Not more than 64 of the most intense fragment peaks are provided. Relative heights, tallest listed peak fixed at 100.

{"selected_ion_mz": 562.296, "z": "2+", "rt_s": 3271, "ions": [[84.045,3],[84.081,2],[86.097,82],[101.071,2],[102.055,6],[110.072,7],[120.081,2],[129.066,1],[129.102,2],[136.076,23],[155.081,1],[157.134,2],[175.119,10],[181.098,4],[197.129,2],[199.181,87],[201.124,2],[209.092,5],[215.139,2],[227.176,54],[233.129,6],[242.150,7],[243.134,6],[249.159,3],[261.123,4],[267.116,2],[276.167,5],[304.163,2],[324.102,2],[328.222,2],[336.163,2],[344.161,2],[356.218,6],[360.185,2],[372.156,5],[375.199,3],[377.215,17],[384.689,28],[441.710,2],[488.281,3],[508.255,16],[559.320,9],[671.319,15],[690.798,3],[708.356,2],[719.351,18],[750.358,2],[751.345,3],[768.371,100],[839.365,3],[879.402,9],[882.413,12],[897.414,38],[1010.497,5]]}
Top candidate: LLEPYMTTR
Estimated probability: 99%
Modifications: none
Molecular formula: C50H82N12O15S
Bond coverage: 8 of 8
Interpreted peaks: {"768.37": "y6", "199.18": "a2", "86.10": "imm. L/I", "227.18": "b2", "897.41": "y7", "384.69": "y6 2+", "136.08": "imm. Y", "377.22": "y3", "508.26": "y4", "671.32": "y5", "175.12": "y1", "879.40": "y7-H2O", "243.13": "internal LE", "356.22": "b3", "233.13": "internal PY-CO", "102.06": "imm. E", "1010.50": "y8", "276.17": "y2", "261.12": "internal PY", "84.05": "imm. E-H2O", "751.35": "y6-NH3", "360.19": "y3-NH3", "336.16": "y5 2+", "215.14": "internal LE-CO", "328.22": "a3", "750.36": "y6-H2O"}
Likely interfering peptide: GALYC[Carbamidomethyl]ALAER, charge 2, m/z 562.28; its peaks: b2 129.07, b3 242.15, y2 304.16, y3 375.20, y4 488.28, y5 559.32, y6 719.35, y7 882.41

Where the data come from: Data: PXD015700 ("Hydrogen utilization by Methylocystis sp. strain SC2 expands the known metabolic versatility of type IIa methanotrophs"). The analysed material came from Methylocystis hydrogenophila. Sample details: strain: SC2; material: cells. The proteins underwent trypsin digestion. What were the spectra measured on? Q Exactive.